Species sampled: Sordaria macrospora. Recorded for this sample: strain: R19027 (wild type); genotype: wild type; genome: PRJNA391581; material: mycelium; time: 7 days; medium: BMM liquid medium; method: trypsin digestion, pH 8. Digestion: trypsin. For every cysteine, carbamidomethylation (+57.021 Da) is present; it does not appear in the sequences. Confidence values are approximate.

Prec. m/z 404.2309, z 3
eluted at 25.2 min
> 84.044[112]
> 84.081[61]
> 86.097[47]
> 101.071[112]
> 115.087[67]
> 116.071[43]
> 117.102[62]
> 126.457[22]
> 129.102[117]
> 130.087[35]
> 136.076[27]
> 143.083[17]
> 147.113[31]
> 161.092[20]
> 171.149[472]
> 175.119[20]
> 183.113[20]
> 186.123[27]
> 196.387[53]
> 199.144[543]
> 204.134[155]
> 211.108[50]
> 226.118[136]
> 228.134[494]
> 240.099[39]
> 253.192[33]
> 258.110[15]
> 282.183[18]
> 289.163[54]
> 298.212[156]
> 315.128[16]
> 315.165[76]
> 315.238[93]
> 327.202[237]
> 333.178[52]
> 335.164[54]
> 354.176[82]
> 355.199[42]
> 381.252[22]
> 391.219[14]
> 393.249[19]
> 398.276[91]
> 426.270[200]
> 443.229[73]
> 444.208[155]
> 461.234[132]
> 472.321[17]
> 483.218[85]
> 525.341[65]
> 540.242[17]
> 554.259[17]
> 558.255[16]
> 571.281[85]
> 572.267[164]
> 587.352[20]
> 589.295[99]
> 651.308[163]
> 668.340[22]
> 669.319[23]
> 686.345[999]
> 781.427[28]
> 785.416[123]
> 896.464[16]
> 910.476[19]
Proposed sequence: VVVQVPQQEGK [0.99]
Mods: none; Calculated monoisotopic mass: 1209.6717 Da; Precursor mass error: -0.7 ppm; Cleavages seen: 9 of 10; From protein: Enoyl reductase (ER) domain-containing protein (SMACR_01624, A0A8S9A326); Protein positions: 324-334; Species: Sordaria macrospora
Peaks accounted for: y6 686.345 | b2 199.144 | internal VQ 228.134 | a2 171.149 | internal VVQ 327.202 | b4 426.270 | y5-NH3 572.267 | b3 298.212 | y4-NH3 444.208 | y2 204.134 | internal PQ 226.118 | y4 461.234 | y7 785.416 | y1-H2O 129.102 | E-H2O immonium 84.044 | Q immonium 101.071 | y5 589.295 | a4 398.276 | y5-H2O 571.281 | internal PQQE 483.218 | internal PQQ 354.176 | y3-H2O 315.165 | y4-H2O 443.229 | b5 525.341 | K-NH3 immonium 84.081 | y6-NH3^2 335.164 | y3 333.178 | internal QE-H2O 240.099 | y1-NH3 130.087 | y1 147.113 | y2-H2O 186.123 | y6-NH3 669.319 | y6-H2O 668.340 | internal PQQEG 540.242 | internal QEG 315.128 | internal QE 258.110
Apparently also in the isolation window: STIEGHDLLAR, 3+, precursor 404.55. Ions: y1 175.119 | y4 472.321 | y5 587.352 | y7 781.427 | y8 910.476